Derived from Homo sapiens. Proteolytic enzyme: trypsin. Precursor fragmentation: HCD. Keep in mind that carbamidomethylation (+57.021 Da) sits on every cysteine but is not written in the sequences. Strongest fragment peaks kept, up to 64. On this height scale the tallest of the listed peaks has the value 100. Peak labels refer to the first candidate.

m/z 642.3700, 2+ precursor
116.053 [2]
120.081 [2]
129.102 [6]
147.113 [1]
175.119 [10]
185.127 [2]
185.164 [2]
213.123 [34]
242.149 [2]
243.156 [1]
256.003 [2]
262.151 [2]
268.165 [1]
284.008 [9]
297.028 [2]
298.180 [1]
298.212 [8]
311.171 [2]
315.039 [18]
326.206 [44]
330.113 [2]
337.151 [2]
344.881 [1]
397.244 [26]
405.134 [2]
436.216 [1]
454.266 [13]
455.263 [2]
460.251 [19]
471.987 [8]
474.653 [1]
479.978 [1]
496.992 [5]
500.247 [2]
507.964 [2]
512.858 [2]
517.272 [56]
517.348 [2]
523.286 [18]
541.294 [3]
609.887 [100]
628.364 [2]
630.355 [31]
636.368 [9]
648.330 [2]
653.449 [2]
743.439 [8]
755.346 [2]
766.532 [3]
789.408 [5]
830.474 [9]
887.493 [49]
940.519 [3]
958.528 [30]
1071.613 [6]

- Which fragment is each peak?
  y1+ 175.119; y2+ 262.151; y4+ 460.251; y5+ 517.272; y6+ 630.355; y7+ 743.439; y8+ 830.474; y9+ 887.493; y10+ 958.528; y11+ 1071.613; b2+ 213.123; b3+ 326.206; b4+ 397.244; b5+ 454.266; b6+ 541.294; y5-NH3+ 500.247; y10-H2O+ 940.519; b6-H2O+ 523.286; b7-H2O+ 636.368; a2+ 185.127; a3+ 298.212; LAG internal 242.149; LGP internal 268.165

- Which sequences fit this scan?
  [+42.0106]-AVLAGSLLGPTSR - 0.99

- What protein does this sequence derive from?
  Large ribosomal subunit protein bL34m (MRPL34, Q9BQ48), residues 2 to 14.

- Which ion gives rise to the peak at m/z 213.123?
  m/z: 213.123 | Ion: b2+ | Description: the first 2 residues (AV), charge 1+

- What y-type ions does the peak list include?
  y1, y2, y4, y5, y6, y7, y8, y9, y10 and y11.

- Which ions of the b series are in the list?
  b2, b3, b4, b5 and b6.